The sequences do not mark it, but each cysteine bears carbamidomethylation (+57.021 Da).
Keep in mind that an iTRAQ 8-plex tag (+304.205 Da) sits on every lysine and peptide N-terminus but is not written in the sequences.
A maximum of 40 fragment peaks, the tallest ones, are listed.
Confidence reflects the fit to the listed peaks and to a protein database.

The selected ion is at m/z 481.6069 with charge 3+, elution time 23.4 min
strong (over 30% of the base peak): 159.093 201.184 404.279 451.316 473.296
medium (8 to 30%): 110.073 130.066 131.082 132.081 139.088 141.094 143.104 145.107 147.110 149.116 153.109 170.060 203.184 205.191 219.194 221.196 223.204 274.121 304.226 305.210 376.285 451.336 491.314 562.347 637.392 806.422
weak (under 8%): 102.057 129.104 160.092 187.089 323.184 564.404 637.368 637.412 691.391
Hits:
#1 VSAEDWK (99%)
Modifications: only the fixed ones | Elemental formula: C51[13C]14H103N15[15N]2O19 | Calculated mass: 1441.8027 Da | Intensity explained: 51% | Bonds covered: 6 of 6 | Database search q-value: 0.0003 | Precursor neutral mass: 1441.799 Da | Order not fixed by the main ion series: none
Annotated peaks: 451.316 = y1, 637.392 = y2, 404.279 = b1, 491.314 = b2, 562.347 = b3, 691.391 = b4, 806.422 = b5, 473.296 = b2-H2O, 376.285 = a1, 159.093 = immonium W, 305.210 = tag ion

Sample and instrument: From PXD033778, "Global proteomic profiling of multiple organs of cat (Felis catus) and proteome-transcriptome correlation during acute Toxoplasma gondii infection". This one is from Felis catus. Recorded for this sample: time: 7 days post-infection. Digestion: trypsin. Acquisition was done on TripleTOF 5600.